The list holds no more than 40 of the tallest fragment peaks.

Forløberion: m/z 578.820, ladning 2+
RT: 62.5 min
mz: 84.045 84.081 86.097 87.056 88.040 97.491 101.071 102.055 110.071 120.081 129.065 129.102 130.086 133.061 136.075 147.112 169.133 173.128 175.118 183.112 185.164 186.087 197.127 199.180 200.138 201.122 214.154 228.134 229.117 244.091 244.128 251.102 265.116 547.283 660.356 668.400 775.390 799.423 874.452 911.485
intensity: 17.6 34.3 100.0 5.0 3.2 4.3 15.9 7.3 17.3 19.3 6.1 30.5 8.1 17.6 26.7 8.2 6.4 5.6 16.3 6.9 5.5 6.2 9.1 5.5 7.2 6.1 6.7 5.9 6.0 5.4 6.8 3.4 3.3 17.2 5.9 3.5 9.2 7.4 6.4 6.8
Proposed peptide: KANLQIDQIN
Match confidence: 70%
Runners-up: none of these [30%]
Neutral mass: 1155.625 Da
Ion assignments: 86.097 (imm L/I); 84.081 (imm K-NH3); 84.045 (imm Q-NH3); 133.061 (y1+); 101.071 (imm Q); 200.138 (b2+); 183.112 (b2-NH3+); 911.485 (b8+); 229.117 (y2-NH3+); 228.134 (y2-H2O+); 87.056 (imm N); 668.400 (b6+); 88.040 (imm D)

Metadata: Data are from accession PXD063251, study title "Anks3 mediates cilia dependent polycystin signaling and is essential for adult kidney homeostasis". Sample origin: Mus musculus. Sample conditions: strain: Pkd1 flox/flox; Pax8rtTA; TetOCre; material: primary kidney cell culture; extract: anti-Anks3 immunoprecipitate, 75 kDa gel band. The enzyme used for digestion was trypsin. What were the spectra measured on? Q Exactive Plus.